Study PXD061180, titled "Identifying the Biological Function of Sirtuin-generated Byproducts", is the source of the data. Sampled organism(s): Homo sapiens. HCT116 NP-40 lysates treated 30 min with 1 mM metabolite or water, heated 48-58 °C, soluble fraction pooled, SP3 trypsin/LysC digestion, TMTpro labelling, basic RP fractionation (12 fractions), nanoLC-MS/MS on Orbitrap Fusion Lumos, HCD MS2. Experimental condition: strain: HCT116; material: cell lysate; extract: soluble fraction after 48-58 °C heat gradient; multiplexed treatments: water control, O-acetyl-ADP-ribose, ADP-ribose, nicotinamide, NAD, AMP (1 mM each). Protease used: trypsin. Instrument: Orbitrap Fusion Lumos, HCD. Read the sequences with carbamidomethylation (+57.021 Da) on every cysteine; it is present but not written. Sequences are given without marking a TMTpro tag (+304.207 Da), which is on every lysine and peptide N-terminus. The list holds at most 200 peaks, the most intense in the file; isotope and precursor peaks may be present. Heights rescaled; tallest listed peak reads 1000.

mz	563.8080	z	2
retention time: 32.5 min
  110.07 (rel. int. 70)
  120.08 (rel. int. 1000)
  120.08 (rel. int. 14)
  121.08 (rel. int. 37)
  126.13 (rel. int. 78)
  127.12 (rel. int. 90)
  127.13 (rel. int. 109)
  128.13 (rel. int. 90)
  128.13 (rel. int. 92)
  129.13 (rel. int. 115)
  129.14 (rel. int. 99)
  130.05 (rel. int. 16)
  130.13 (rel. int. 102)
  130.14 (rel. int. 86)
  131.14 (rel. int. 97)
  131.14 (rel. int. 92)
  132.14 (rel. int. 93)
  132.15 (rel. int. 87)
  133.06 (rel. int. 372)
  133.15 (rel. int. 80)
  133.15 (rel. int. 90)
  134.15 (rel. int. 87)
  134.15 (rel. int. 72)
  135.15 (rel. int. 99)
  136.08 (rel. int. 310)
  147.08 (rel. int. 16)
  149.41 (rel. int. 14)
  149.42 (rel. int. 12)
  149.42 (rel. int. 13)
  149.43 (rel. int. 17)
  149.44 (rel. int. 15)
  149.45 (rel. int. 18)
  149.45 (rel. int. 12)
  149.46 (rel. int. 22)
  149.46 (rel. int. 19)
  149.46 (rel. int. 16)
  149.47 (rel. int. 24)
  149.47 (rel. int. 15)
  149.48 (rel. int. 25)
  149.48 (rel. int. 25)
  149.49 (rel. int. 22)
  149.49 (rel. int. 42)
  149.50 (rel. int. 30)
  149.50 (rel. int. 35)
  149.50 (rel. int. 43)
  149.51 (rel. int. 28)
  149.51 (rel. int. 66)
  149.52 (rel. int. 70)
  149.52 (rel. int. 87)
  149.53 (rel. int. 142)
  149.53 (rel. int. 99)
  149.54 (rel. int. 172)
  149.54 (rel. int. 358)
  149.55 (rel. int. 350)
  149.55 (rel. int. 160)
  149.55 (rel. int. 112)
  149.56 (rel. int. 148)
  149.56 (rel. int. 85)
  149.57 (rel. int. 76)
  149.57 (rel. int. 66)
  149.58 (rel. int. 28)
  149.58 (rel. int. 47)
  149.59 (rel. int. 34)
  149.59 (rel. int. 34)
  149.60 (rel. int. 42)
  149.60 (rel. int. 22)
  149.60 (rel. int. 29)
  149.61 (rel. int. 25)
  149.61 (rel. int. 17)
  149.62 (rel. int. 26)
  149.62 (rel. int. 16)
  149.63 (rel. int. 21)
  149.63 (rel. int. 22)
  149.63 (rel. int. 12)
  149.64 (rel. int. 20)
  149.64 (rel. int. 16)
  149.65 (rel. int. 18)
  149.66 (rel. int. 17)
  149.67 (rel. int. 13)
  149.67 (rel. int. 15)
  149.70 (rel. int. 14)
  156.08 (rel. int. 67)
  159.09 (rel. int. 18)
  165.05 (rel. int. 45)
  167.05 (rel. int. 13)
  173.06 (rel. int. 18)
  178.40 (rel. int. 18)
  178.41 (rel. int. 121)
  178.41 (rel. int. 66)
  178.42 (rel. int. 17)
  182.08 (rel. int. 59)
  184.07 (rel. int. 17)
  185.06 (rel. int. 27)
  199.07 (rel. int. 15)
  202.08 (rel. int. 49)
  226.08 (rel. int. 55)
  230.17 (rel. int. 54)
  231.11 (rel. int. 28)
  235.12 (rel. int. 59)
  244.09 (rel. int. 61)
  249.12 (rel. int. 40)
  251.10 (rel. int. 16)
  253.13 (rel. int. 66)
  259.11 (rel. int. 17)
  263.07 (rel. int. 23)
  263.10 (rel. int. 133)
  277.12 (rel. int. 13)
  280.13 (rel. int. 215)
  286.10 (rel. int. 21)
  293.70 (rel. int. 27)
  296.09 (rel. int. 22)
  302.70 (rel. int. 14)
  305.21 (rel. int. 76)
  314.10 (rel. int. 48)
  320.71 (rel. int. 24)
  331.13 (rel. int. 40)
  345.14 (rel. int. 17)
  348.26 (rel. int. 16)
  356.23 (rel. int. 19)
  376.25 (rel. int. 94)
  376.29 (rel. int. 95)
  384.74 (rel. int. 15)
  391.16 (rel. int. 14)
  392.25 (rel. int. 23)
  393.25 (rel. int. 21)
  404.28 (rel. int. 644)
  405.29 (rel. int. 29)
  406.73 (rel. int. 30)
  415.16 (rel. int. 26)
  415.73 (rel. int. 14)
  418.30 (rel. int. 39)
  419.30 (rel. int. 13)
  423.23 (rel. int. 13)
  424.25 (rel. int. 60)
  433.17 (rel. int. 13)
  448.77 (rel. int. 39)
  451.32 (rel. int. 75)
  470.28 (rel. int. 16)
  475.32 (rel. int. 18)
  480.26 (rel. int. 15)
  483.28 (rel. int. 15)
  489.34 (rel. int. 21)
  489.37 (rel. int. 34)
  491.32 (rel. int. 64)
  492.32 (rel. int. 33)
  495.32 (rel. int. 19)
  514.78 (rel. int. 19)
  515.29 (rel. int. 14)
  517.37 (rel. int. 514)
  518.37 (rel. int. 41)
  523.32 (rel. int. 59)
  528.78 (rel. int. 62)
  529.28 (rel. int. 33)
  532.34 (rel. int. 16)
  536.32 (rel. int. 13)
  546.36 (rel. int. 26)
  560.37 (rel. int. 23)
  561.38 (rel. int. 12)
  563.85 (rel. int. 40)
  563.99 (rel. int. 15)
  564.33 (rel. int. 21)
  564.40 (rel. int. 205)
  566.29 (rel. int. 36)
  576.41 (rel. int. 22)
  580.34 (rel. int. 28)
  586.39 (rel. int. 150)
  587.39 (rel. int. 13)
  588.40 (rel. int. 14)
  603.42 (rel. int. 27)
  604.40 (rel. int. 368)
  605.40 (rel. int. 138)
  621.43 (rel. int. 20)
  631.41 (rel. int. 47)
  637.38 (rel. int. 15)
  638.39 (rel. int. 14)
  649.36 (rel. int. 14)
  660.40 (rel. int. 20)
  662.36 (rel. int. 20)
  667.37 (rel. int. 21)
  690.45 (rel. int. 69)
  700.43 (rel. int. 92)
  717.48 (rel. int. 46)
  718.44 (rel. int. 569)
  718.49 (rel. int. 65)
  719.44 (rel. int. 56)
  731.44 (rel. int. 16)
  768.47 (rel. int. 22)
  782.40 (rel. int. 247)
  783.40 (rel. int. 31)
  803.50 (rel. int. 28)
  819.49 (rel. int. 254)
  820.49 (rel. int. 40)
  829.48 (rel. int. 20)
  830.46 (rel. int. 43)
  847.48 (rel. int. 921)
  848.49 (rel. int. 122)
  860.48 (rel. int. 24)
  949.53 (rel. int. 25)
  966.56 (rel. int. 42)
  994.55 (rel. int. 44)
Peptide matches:
- VISNEFN | 0.98
Chemical formula: C44[13C]7H80N10[15N]2O16
Theoretical neutral mass: 1125.5991 Da
Precursor error: +2.1 ppm
Matched intensity: 54%
Bonds covered: 6 of 6
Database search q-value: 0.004
Source protein: Ubiquitin-protein ligase E3A (UBE3A, Q05086)
Residues: 351-357
Order not fixed by the main ion series: none
Peak assignments: 120.08 -> imm F, 121.08 -> imm F isotope, 126.13 -> reporter, 127.12 -> reporter, 127.13 -> reporter, 128.13 -> reporter, 128.13 -> reporter, 129.13 -> reporter, 129.14 -> reporter, 130.13 -> reporter, 130.14 -> reporter, 131.14 -> reporter, 131.14 -> reporter, 132.14 -> reporter, 132.15 -> reporter, 133.15 -> reporter, 133.15 -> reporter, 134.15 -> reporter, 134.15 -> reporter, 135.15 -> reporter, 184.07 -> int SN-H2O, 202.08 -> int SN, 226.08 -> int NE-H2O, 244.09 -> int NE, 249.12 -> int EF-CO, 259.11 -> int EF-H2O, 263.10 -> y2-NH3, 277.12 -> int EF, 280.13 -> y2, 305.21 -> intact tag, 331.13 -> int SNE, 376.29 -> a1, 391.16 -> y3-H2O, 404.28 -> b1, 405.29 -> b1 isotope, 489.37 -> a2, 517.37 -> b2, 518.37 -> b2 isotope, 576.41 -> a3, 586.39 -> b3-H2O, 587.39 -> b3-H2O isotope, 604.40 -> b3, 605.40 -> b3 isotope, 690.45 -> a4, 700.43 -> b4-H2O, 718.44 -> b4, 719.44 -> b4 isotope, 819.49 -> a5, 820.49 -> a5 isotope, 829.48 -> b5-H2O, 830.46 -> b5-NH3, 847.48 -> b5, 848.49 -> b5 isotope, 966.56 -> a6, 994.55 -> b6